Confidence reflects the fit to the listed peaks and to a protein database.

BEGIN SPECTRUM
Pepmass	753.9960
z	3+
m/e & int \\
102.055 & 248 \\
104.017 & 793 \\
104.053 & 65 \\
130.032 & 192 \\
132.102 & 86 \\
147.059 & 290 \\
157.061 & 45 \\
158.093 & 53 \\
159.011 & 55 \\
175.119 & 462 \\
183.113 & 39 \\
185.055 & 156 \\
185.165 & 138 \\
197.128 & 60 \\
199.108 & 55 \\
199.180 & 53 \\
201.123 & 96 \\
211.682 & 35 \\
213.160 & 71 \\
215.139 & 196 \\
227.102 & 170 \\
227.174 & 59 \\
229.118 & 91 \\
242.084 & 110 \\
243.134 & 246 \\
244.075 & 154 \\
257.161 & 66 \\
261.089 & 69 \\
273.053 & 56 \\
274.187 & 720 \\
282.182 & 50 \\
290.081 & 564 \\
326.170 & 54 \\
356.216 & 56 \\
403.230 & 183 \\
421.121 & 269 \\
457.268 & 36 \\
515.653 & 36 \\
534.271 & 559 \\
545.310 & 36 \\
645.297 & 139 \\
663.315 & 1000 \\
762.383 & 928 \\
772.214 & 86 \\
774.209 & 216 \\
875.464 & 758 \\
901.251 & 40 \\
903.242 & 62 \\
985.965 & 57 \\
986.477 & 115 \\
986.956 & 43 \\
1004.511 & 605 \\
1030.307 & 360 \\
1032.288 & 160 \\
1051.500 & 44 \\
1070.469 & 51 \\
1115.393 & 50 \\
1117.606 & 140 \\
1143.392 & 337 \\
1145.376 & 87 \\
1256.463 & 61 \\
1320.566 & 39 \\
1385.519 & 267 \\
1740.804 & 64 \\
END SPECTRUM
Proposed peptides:
1) C[Propionamide]DMVDDEELLELVEMEVR, carrying a sodium ion in place of a proton (+21.982 Da) at an undetermined site: tentative
Observed mass: 2258.966 Da
Annotation: {"102.055": "immonium E", "104.053": "immonium M", "147.059": "a1", "158.093": "y1-NH3", "175.119": "y1", "185.165": "internal-LV-CO", "199.180": "internal-LL-CO", "201.123": "internal-VE-CO", "213.160": "internal-LV", "215.139": "internal-EL-CO", "227.174": "internal-LL", "229.118": "internal-VE", "243.134": "internal-EL", "257.161": "y2-NH3", "261.089": "internal-EM", "274.187": "y2", "290.081": "b2", "356.216": "internal-ELL", "403.230": "y3", "421.121": "b3", "534.271": "y4", "645.297": "y5-H2O", "663.315": "y5", "762.383": "y6", "772.214": "b6", "875.464": "y7", "985.965": "y16++", "1004.511": "y8", "1030.307": "b8", "1115.393": "a9", "1117.606": "y9", "1143.392": "b9", "1256.463": "b10", "1385.519": "b11", "1740.804": "y14"}

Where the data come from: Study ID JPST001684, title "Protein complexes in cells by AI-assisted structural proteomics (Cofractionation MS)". The biological material was derived from Bacillus subtilis subsp. subtilis str. 168. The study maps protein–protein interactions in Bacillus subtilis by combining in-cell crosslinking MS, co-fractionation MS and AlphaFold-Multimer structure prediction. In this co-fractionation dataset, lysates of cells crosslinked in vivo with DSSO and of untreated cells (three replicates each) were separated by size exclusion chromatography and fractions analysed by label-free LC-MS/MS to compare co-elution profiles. The sample: strain: 168. The digesting enzyme was trypsin. MS/MS acquired on Q Exactive.